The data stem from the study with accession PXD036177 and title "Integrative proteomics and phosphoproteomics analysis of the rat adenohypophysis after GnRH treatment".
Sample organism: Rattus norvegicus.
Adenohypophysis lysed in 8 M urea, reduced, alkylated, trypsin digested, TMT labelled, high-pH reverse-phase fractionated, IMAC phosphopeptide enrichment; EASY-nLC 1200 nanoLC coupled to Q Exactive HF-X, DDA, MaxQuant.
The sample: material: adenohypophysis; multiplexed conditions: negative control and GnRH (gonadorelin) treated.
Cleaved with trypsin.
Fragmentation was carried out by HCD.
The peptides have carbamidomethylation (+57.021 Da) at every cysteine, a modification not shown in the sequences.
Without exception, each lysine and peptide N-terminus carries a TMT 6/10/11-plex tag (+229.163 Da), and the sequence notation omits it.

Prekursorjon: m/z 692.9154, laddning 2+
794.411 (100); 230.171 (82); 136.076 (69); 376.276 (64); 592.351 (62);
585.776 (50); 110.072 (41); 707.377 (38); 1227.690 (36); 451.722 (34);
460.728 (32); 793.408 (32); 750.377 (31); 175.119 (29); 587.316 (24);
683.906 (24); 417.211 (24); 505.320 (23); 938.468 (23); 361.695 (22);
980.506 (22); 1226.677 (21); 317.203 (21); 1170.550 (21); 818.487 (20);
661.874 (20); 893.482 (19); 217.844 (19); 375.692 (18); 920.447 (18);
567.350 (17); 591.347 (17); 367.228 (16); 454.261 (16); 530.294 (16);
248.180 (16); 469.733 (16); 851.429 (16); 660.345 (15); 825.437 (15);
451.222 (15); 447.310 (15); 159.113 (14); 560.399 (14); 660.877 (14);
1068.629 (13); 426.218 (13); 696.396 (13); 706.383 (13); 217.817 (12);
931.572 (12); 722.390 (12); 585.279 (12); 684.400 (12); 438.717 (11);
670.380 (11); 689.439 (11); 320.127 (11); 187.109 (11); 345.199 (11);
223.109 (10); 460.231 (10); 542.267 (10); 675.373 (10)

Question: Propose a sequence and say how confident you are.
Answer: SHLEELAK
Conf.: 0.99

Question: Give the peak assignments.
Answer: Imm-H at 110.072; intact tag at 230.171; b1 at 317.203; y1 at 376.276; y2 at 447.310; b2 at 454.261; y3 at 560.399; b3 at 567.350; prec-18(2+) at 683.906; prec-17(2+) at 684.400; y4 at 689.439; b4 at 696.396; y5 at 818.487; b5 at 825.437; y6 at 931.572; y7 at 1068.629

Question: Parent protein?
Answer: eIF-2-alpha kinase GCN2 (Eif2ak4, D4A7V9), residues 108 to 115.

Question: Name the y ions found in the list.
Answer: y1, y2, y3, y4, y5, y6 and y7.

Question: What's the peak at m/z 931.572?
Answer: Ion y6 is the peak at m/z 931.572: the last 6 residues (LEELAK), charge 1+.